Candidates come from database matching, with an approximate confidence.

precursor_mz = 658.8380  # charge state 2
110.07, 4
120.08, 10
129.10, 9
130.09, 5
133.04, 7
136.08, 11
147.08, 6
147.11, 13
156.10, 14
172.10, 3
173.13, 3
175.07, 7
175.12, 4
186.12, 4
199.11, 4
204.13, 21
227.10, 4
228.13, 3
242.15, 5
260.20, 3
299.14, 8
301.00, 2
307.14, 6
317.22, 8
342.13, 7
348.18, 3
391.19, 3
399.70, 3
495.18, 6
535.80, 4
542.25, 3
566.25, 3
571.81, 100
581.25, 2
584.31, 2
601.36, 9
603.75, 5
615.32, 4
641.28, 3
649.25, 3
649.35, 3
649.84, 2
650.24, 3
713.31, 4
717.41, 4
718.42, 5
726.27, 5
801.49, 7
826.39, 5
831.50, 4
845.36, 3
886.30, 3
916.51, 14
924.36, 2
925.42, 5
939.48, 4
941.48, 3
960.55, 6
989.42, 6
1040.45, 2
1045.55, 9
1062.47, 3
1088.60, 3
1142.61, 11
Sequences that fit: {"SSPEDK[+72.0211]GNIIGK": 0.90}
Mods: lactylation on K6
Precursor error: -0.4 ppm
Explained intensity: 58%
Cleavages seen: 9 of 11
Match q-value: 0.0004
Protein match: Proline dehydrogenase (LOC113201921, A0A9C6UF27)
Location: 363-374
Neutral mass: 1315.661 Da
Order not fixed by the main ion series: G7-I9
Peak annotations:
129.10  y1-H2O+
130.09  y1-NH3+
147.08  a2+
147.11  y1+
175.07  b2+
186.12  y2-H2O+
199.11  internal PE-CO
204.13  y2+
227.10  internal PE
228.13  internal NI
317.22  y3+
342.13  internal PED
542.25  internal PEDK[+72.0211]
571.81  y10++
601.36  y6+
615.32  y11++
649.84  precursor-H2O++
713.31  internal PEDK[+72.0211]GN
801.49  y7+
916.51  y8+
1045.55  y9+
1142.61  y10+

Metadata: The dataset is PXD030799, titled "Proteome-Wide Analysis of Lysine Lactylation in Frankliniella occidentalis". The analysed material came from Frankliniella sp. BIOUG14947-G11. Cleavage enzyme: trypsin. For these measurements the instrument was Q Exactive HF and fragmentation was done by HCD.